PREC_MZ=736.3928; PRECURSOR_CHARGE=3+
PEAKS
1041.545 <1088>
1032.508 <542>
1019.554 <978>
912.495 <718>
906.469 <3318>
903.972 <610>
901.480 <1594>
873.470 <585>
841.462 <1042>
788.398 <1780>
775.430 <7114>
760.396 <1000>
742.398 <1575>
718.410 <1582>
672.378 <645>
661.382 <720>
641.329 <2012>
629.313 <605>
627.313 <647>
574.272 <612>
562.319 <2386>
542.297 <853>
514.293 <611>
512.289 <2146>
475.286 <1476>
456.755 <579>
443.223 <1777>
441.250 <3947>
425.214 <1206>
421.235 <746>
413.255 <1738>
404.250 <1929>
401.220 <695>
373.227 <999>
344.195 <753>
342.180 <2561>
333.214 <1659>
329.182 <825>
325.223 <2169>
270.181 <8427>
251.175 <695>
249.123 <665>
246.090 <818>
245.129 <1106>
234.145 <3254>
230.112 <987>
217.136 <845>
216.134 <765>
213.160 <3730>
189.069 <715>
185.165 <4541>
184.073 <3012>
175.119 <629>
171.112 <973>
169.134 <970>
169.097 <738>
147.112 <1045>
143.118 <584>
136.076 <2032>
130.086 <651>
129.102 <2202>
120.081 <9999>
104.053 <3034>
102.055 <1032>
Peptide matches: unidentified
Neutral mass: 2206.157 Da

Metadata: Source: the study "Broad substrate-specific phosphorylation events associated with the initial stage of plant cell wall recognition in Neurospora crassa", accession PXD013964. Organism: Neurospora crassa. Sample details: strain: FGSC 2489; genotype: wild type; medium: Vogel's salts, pre-grown on 2% sucrose; treatment: glucomannodextrins; dose: 2 mM; time: 2 minute. The proteins underwent trypsin digestion. Mass spectrometer used: Q Exactive.